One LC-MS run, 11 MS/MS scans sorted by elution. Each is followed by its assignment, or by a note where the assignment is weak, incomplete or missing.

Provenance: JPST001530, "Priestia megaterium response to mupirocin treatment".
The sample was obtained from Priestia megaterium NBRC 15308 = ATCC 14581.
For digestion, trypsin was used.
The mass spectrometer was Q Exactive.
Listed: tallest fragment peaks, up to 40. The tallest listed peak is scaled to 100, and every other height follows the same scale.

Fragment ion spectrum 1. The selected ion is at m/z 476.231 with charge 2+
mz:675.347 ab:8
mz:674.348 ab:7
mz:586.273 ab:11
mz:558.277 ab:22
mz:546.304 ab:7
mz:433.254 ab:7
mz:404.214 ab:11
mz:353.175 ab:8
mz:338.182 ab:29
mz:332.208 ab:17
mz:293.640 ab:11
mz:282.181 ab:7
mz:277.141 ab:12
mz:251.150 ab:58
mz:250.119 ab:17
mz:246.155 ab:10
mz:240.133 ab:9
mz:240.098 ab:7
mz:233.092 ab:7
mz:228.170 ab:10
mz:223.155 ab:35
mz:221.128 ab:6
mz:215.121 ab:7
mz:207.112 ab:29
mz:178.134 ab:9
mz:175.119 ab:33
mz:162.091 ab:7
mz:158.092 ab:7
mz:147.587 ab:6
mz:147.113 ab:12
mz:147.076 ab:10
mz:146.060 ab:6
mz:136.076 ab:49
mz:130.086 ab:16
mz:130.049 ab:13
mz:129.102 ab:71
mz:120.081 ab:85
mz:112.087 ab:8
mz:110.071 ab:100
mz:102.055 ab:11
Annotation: 136.076 -> Y immonium, 175.119 -> y1, 250.119 -> a2, 102.055 -> E immonium, 246.155 -> y2, 112.087 -> R-NH3 immonium, 158.092 -> y1-NH3, 674.348 -> y6
Match: NYEAVEAR - 50%; or anything else - 50%
Precursor neutral mass: 950.447 Da

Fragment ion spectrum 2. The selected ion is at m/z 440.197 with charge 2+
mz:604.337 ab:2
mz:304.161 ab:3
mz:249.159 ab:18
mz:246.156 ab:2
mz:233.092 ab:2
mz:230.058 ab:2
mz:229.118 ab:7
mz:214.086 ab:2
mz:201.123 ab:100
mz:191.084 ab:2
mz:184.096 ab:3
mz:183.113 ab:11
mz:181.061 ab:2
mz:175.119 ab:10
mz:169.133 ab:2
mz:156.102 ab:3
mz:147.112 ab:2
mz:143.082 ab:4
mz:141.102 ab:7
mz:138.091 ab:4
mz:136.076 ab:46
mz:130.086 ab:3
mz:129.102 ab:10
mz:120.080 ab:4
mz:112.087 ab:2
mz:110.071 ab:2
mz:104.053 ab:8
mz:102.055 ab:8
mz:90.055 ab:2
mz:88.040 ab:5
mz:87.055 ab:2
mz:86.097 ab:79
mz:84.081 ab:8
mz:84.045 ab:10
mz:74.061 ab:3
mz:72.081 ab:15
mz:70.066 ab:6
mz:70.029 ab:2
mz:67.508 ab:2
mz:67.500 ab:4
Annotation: nothing assigned
Match: no confident match
Precursor neutral mass: 878.379 Da

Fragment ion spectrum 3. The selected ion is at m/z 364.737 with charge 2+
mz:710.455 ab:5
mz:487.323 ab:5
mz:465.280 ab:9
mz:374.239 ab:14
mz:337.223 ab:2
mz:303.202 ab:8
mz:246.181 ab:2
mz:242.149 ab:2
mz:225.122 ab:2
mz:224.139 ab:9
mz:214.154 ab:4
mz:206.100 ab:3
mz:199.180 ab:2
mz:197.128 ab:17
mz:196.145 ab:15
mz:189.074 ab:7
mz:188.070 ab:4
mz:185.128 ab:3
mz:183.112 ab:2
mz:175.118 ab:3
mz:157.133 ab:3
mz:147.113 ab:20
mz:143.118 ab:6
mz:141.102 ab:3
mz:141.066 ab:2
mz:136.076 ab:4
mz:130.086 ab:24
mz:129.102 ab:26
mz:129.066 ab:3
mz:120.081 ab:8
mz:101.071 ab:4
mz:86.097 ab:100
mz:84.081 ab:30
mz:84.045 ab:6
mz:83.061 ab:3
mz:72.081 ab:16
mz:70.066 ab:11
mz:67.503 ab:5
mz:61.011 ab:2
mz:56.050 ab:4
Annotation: 86.097 -> L/I immonium, 84.081 -> K-NH3 immonium, 129.102 -> y1-H2O, 130.086 -> y1-NH3, 147.113 -> y1, 72.081 -> V immonium, 374.239 -> y4, 465.280 -> b5-H2O, 224.139 -> b2-H2O, 303.202 -> y3, 84.045 -> Q-NH3 immonium, 487.323 -> y5, 101.071 -> a1, 214.154 -> a2, 129.066 -> internal AG, 157.133 -> internal LA-CO, 185.128 -> internal LA, 242.149 -> b2, 246.181 -> y2, 337.223 -> b3-H2O, 225.122 -> b2-NH3
Match: QLLAGVK - 95%
Elemental formula: C33H61N9O9
Share of listed intensity explained: 74%
Precursor neutral mass: 727.459 Da

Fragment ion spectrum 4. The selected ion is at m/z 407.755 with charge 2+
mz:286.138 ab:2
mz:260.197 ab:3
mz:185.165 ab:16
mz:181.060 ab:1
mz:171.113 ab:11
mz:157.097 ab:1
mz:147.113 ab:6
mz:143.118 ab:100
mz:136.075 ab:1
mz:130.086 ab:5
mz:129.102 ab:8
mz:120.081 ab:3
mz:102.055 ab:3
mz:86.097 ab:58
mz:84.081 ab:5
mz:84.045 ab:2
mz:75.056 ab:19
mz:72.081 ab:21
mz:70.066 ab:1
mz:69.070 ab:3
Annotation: 143.118 -> a2, 86.097 -> L/I immonium, 72.081 -> V immonium, 171.113 -> b2, 129.102 -> y1-H2O, 147.113 -> y1, 130.086 -> y1-NH3, 84.081 -> K-NH3 immonium, 102.055 -> E immonium, 260.197 -> y2, 286.138 -> internal EGV, 84.045 -> E-H2O immonium, 157.097 -> internal GV
Match: GIEGVVIK - 25%; or anything else - 75%
Precursor neutral mass: 813.495 Da

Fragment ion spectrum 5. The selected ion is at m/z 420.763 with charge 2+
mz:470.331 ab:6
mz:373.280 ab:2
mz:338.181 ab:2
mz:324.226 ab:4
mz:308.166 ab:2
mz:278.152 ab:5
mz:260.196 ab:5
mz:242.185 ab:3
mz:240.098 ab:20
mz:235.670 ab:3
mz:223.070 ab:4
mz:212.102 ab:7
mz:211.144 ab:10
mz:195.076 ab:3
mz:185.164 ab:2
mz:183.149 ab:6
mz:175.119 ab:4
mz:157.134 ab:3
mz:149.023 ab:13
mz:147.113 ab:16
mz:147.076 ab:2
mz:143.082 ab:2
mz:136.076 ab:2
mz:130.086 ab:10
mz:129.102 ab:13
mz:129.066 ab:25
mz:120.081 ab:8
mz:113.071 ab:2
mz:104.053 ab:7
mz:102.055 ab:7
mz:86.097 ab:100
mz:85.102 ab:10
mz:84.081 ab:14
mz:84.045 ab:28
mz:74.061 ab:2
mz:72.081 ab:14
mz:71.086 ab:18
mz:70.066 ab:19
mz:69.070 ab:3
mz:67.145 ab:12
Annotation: 86.097 -> L/I immonium, 84.045 -> E-H2O immonium, 240.098 -> b2-H2O, 70.066 -> P immonium, 147.113 -> y1, 84.081 -> K-NH3 immonium, 129.102 -> y1-H2O, 130.086 -> y1-NH3, 211.144 -> internal LP, 102.055 -> a1, 470.331 -> y4, 183.149 -> internal LP-CO, 260.196 -> y2, 324.226 -> internal LPL, 242.185 -> y2-H2O, 235.670 -> y4++, 373.280 -> y3
Match: EQLPLLK - 70%; or anything else - 30%
Precursor neutral mass: 839.511 Da

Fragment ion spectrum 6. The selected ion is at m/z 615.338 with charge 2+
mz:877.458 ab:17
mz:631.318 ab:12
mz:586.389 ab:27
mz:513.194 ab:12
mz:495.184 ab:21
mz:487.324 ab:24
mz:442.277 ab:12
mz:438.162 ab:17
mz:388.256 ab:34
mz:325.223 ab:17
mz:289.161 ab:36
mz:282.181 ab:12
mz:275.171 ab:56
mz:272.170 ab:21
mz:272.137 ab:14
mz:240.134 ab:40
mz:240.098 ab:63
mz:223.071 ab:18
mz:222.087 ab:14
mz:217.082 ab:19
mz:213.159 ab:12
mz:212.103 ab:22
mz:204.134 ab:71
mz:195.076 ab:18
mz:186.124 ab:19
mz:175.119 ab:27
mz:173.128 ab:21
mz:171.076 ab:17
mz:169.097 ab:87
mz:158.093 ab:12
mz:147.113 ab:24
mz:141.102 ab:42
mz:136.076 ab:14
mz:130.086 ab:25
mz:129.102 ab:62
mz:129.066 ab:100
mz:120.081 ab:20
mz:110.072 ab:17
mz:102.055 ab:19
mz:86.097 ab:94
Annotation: 86.097 -> L/I immonium, 204.134 -> y2, 240.098 -> b2-H2O, 129.102 -> y1-H2O, 275.171 -> y3, 388.256 -> y4, 586.389 -> y6, 130.086 -> y1-NH3, 487.324 -> y5, 147.113 -> y1, 186.124 -> y2-H2O, 102.055 -> a1, 513.194 -> b5-H2O
Match: EQDTGLVVLAGK - 95%
Elemental formula: C53H92N14O19
Share of listed intensity explained: 44%
Precursor neutral mass: 1228.661 Da

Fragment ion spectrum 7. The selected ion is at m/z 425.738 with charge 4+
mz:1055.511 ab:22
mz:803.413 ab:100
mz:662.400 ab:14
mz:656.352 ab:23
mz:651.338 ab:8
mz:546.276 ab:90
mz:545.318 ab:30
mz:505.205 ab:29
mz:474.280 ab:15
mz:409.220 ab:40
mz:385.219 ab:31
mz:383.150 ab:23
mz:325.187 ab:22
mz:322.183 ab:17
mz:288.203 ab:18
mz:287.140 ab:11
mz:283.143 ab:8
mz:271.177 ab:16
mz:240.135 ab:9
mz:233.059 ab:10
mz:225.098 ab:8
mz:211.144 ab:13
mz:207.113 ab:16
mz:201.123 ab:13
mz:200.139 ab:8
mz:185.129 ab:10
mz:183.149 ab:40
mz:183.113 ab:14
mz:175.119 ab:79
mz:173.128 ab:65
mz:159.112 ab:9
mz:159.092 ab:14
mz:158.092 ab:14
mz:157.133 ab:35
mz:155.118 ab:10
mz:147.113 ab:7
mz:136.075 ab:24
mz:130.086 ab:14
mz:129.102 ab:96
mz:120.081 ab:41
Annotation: 803.413 -> y7, 546.276 -> y4, 175.119 -> y1, 120.081 -> F immonium, 409.220 -> y3, 325.187 -> internal PIN, 322.183 -> y2, 158.092 -> y1-NH3
Match: MKPINLTVSGLHSFR - 90%
Elemental formula: C76H126N22O20S
Share of listed intensity explained: 38%
Precursor neutral mass: 1698.923 Da

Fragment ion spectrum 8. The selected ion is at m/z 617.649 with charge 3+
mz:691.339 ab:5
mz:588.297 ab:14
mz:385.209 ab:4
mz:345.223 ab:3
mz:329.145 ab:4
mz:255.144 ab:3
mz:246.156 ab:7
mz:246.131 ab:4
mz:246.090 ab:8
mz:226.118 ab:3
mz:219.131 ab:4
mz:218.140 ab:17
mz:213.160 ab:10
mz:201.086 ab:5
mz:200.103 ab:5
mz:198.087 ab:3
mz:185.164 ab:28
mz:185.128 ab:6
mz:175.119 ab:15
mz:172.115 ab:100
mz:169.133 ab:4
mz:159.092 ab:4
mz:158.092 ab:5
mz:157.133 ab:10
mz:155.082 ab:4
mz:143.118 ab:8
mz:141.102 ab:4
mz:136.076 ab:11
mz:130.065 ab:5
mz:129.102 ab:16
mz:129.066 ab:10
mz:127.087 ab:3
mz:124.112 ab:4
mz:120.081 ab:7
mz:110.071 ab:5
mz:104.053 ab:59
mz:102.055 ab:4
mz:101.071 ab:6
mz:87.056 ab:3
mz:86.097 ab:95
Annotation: nothing assigned
Match: no reliable match
Precursor neutral mass: 1849.925 Da

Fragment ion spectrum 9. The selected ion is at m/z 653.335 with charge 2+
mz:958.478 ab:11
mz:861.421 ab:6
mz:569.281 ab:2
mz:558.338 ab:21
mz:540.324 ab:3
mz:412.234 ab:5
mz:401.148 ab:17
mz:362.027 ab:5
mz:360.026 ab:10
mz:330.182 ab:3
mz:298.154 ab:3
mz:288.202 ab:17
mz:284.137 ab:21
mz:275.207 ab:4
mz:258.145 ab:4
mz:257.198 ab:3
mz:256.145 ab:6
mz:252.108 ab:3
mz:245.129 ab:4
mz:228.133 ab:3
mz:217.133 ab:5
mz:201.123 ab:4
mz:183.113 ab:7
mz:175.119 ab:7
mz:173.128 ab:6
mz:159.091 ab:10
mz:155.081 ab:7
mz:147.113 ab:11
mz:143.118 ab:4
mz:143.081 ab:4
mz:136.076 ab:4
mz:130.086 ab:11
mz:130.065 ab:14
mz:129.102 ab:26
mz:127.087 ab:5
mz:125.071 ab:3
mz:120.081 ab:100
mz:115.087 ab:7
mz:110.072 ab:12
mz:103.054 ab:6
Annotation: 120.081 -> F immonium, 129.102 -> y1-H2O, 284.137 -> internal PW, 558.338 -> y4, 401.148 -> internal PGMD, 147.113 -> y1, 130.086 -> y1-NH3, 958.478 -> y8, 159.091 -> W immonium, 155.081 -> internal PG, 183.113 -> b2-H2O, 861.421 -> y7, 173.128 -> a2, 256.145 -> internal PW-CO, 412.234 -> internal PWK, 127.087 -> internal PG-CO, 217.133 -> internal FP-CO, 201.123 -> b2, 275.207 -> y2, 245.129 -> internal FP, 330.182 -> b3-H2O, 540.324 -> y4-H2O, 257.198 -> y2-H2O
Match: LSFPGMDPWKK - 90%
Elemental formula: C62H92N14O15S
Share of listed intensity explained: 73%
Precursor neutral mass: 1304.655 Da

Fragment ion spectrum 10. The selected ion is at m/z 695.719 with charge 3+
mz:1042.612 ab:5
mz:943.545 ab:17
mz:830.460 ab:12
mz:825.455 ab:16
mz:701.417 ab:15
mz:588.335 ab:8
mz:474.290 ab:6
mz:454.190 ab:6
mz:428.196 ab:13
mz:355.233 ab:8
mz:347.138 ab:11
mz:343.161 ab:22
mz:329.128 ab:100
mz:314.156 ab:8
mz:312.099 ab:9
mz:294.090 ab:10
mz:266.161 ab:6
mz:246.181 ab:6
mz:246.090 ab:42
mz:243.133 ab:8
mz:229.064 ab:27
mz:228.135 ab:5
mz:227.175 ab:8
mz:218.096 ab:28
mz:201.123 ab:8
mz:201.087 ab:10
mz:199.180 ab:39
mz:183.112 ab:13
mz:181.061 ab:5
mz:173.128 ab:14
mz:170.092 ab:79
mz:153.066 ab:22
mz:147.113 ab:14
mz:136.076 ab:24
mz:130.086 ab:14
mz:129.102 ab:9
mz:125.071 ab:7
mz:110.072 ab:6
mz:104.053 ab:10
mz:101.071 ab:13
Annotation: nothing assigned
Match: not identified
Precursor neutral mass: 2084.135 Da

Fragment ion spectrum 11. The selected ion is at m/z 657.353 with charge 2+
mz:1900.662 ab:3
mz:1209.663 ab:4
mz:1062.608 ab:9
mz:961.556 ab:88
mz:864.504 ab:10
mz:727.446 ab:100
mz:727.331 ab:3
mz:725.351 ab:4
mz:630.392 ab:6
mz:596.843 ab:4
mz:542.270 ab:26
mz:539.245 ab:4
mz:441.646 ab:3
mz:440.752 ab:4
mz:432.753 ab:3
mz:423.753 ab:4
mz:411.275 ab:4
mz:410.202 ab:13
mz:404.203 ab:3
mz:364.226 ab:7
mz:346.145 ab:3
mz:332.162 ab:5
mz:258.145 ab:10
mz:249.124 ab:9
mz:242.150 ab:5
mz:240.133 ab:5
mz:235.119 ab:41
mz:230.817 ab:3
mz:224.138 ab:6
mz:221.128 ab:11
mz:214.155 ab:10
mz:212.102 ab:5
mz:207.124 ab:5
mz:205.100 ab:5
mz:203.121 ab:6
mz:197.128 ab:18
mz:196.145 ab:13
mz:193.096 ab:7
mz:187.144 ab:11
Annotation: 214.155 -> a2, 224.138 -> b2-H2O, 630.392 -> y5, 242.150 -> b2
Match: QIPCQNRVDLK - 45%; or anything else - 55%
Precursor neutral mass: 1312.691 Da